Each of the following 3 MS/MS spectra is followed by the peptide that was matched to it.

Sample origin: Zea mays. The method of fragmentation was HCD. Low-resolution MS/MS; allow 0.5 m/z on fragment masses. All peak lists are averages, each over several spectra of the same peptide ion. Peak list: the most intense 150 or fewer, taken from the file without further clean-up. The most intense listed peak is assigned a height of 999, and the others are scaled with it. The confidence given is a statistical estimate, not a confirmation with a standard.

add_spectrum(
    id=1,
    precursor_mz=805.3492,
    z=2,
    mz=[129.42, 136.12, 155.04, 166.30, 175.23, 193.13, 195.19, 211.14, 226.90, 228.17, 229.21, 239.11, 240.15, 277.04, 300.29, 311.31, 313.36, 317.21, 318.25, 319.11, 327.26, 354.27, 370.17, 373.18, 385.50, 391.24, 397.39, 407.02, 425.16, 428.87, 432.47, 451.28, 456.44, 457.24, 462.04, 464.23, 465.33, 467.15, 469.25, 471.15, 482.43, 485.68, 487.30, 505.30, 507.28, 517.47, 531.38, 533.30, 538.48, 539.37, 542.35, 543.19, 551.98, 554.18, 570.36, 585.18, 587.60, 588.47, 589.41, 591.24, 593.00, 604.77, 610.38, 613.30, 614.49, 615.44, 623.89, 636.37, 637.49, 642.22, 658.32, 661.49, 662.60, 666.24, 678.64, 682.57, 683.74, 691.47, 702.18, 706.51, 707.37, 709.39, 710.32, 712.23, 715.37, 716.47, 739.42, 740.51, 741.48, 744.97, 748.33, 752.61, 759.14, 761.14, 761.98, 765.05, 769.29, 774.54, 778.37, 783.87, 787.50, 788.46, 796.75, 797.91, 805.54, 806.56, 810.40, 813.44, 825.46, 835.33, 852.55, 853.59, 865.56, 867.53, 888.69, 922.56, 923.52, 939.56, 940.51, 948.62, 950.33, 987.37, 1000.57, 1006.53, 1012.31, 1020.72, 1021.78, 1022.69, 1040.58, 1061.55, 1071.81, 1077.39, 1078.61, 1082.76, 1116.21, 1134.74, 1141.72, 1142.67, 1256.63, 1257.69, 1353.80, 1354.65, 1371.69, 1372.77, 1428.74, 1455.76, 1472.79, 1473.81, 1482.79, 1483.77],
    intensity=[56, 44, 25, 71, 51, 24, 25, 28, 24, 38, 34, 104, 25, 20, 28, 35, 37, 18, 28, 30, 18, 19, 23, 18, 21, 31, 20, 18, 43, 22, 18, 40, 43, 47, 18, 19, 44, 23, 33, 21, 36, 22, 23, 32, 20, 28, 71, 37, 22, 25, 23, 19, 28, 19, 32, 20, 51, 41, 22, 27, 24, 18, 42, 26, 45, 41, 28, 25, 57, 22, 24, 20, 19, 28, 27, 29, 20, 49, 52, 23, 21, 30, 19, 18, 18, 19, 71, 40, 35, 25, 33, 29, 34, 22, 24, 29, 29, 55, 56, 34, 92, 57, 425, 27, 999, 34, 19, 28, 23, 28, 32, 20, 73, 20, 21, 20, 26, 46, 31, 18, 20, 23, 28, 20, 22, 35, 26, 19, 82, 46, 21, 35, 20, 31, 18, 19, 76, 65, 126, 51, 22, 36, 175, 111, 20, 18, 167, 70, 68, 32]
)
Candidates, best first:
* HTDDTTSLEQFC[+57.0215]R (prob. 99%)
Residues the ladder does not order: F11-C12
Matched peaks: [(796.75, "precursor-18^2"), (1371.69, "y11"), (1472.79, "y12"), (1256.63, "y10"), (1372.77, "y11 13C"), (239.11, "b2"), (1040.58, "y8"), (1141.72, "y9"), (739.42, "y5"), (1473.81, "y12 13C"), (1142.67, "y9 13C"), (175.23, "y1"), (939.56, "y7"), (465.33, "y3-17"), (610.38, "y4"), (451.28, "b4-18"), (1354.65, "y11-17"), (482.43, "y3"), (469.25, "b4"), (570.36, "b5"), (852.55, "y6"), (940.51, "y7 13C"), (318.25, "y2-17"), (1000.57, "b9"), (211.14, "a2"), (542.35, "a5"), (354.27, "b3"), (317.21, "y2-18")]

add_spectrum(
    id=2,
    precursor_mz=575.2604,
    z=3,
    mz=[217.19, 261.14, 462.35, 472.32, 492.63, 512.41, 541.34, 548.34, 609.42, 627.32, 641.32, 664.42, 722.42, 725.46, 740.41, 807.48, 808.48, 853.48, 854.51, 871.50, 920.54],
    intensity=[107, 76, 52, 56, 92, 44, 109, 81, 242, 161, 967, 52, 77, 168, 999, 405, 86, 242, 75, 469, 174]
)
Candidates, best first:
* HIC[+57.0215]DDVLM[+15.9949]DYDALK (prob. 90%)
Residues the ladder does not order: H1-D5, M8-D9, Y10-K14
Matched peaks: [(740.41, "b6"), (641.32, "b5"), (871.50, "y7"), (609.42, "y5"), (853.48, "b7"), (492.63, "y8^2"), (722.42, "b6-18"), (854.51, "b7 13C")]

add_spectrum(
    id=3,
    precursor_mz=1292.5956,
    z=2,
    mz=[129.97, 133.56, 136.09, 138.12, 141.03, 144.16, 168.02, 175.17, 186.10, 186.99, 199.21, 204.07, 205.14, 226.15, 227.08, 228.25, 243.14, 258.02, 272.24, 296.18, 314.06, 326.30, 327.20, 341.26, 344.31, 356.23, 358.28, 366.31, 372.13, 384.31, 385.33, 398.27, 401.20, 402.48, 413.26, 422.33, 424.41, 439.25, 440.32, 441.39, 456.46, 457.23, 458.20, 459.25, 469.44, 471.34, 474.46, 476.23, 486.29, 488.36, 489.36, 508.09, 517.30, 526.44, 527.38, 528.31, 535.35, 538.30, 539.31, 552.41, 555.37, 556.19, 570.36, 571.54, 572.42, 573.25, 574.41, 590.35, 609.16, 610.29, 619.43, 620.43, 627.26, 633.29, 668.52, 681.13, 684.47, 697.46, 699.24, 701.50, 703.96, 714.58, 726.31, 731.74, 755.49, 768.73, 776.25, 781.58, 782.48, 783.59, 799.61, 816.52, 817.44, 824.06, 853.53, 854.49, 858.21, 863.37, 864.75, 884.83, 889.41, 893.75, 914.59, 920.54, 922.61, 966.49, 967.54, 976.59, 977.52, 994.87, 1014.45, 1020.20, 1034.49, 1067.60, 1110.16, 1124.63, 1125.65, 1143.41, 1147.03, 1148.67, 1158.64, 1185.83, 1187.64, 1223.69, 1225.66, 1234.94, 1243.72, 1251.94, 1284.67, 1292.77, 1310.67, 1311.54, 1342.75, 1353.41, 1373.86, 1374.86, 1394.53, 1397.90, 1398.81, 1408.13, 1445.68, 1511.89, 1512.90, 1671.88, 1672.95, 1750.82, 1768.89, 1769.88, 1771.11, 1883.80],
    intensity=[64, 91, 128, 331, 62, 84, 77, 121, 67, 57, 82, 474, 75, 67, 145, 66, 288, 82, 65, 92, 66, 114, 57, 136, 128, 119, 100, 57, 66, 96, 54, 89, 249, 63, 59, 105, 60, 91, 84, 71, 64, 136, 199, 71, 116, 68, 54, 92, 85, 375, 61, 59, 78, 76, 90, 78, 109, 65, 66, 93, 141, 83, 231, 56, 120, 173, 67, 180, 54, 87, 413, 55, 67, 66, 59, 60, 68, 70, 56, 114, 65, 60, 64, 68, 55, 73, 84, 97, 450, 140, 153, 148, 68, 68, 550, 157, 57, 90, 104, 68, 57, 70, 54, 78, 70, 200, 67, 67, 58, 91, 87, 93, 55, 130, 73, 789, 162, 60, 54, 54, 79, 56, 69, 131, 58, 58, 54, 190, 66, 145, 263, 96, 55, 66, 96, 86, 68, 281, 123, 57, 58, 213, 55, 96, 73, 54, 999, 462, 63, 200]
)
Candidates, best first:
* ILNQTMDPC[+57.0215]NSSVGTIAYMSPER (prob. 99%)
Residues the ladder does not order: P21-E22
Matched peaks: [(1768.89, "y16"), (1124.63, "y10"), (853.53, "y7"), (1769.88, "y16 13C"), (782.48, "y6"), (619.43, "y5"), (488.36, "y4"), (1397.90, "y13"), (1310.67, "y12"), (401.20, "y3"), (570.36, "b5"), (1511.89, "y14"), (1883.80, "y17"), (966.49, "y8"), (1125.65, "y10 13C"), (854.49, "y7 13C"), (799.61, "b7-17"), (816.52, "b7"), (227.08, "b2"), (783.59, "y6 13C"), (341.26, "b3"), (1223.69, "y11"), (1067.60, "y9"), (136.09, "imm(Y)"), (1398.81, "y13 13C"), (175.17, "y1"), (469.44, "b4"), (701.50, "b6"), (1311.54, "y12 13C"), (1671.88, "y15"), (384.31, "y3-17"), (552.41, "b5-18"), (199.21, "a2"), (1672.95, "y15 13C"), (1187.64, "b10"), (817.44, "b7 13C"), (471.34, "y4-17"), (684.47, "b6-17"), (967.54, "y8 13C"), (489.36, "y4 13C"), (571.54, "b5 13C"), (620.43, "y5 13C"), (1512.90, "y14 13C"), (1750.82, "y16-18")]